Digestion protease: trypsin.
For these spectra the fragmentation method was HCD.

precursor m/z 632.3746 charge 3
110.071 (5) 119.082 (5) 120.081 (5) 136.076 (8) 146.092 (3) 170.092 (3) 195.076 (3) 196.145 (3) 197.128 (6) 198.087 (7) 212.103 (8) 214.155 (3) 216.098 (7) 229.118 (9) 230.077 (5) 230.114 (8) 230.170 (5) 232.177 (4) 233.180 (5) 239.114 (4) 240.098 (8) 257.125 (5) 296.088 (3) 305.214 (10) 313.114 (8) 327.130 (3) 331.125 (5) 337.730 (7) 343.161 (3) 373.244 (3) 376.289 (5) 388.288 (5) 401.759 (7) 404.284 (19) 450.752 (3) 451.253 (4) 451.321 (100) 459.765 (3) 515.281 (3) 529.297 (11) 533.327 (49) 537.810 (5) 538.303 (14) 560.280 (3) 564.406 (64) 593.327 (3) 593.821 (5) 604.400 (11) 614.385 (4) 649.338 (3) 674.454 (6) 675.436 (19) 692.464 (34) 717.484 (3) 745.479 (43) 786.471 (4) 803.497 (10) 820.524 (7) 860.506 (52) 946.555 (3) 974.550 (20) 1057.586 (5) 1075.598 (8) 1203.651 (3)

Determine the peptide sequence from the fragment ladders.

Precursor m/z = 632.3746, charge = 3+, neutral mass = 1894.102 Da.

Take water plus a proton (19.018) as the start and read the y series from the C-terminus:
y1 451.321: +432.303 = K(+304.21)
y2 564.406: +113.085 = L/I
y3 692.464: +128.058 = Q
y4 820.524: +128.060 = Q
Last y ion to MH+: 1074.59 = a gap of unknown composition

b series, reading in from the N-terminus, initial value a proton (1.007):
b1 404.284: +403.277 = V with the terminal +304.21
b2 533.327: +129.043 = E
b4 745.479: +212.152 = a gap consistent with L/I + V
b5 860.506: +115.027 = D
b6 974.550: +114.044 = N
b7 1075.598: +101.048 = T
b8 1203.651: +128.053 = Q
Interval from the last b ion to the full peptide (MH+ less H2O): 673.45 = a gap of unknown composition

That gives (tmtpro)-VE[212.152 Da]DNTQQLK(tmtpro); these steps do not settle the rest. Each L may be isoleucine.

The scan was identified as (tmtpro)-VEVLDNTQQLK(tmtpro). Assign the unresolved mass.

212.152: VL, 212.152 by calculation
Peptide mass: 1894.102 Da (calculated).

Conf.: 99%
What each peak is: y1 = 451.321 | y2 = 564.406 | y3 = 692.464 | y4 = 820.524 | b1 = 404.284 | b2 = 533.327 | b4 = 745.479 | b5 = 860.506 | b6 = 974.550 | b7 = 1075.598 | b8 = 1203.651 | y3-H2O = 674.454 | y3-NH3 = 675.436 | y4-NH3 = 803.497 | b3-H2O = 614.385 | b7-H2O = 1057.586 | a1 = 376.289 | a3 = 604.400 | a4 = 717.484 | a6 = 946.555 | NT-H2O internal = 198.087 | TQ-H2O internal = 212.103 | NT internal = 216.098 | EV internal = 229.118 | DN internal = 230.077 | TQ internal = 230.114 | QQ internal = 257.125 | DNT-H2O internal = 313.114 | DNT internal = 331.125 | LDN internal = 343.161 | whole tag = 305.214